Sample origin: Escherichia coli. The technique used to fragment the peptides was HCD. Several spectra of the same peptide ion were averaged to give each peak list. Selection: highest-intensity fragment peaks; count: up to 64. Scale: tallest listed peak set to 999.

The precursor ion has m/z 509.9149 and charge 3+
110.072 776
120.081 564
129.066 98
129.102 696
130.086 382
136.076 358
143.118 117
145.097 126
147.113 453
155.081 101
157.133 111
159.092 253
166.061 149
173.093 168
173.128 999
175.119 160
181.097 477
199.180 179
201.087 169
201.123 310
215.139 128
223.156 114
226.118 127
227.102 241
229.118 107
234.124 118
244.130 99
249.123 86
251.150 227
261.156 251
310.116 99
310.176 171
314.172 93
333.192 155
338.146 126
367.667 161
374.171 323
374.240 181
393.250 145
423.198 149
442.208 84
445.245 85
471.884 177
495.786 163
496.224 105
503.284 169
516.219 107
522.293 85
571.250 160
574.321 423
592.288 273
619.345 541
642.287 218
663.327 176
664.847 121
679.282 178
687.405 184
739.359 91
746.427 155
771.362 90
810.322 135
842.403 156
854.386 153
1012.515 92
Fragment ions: {"147.113": "y(1) +K", "393.250": "y(3) +FV", "522.293": "y(4) +E", "619.345": "y(5) +P", "310.176": "y(5) 2+", "1012.515": "y(8) +YMV", "516.219": "b(4)", "679.282": "b(5) +Y", "810.322": "b(6) +M", "129.102": "y(1)-H2O", "130.086": "y(1)-NH3", "374.171": "internal-PEF", "110.072": "imm(H)", "120.081": "imm(F)", "136.076": "imm(Y)"}
Peptide candidates:
1. TNYHYMVPEFVK: very strong
PTMs: none
Matched intensity: 36%
Source protein: 5-methyltetrahydropteroyltriglutamate--homocysteine methyltransferase (metE, P25665)
Residues: 121-132
Taxon: Escherichia coli
Order not shown by the fragments: T1-H4, F10-V11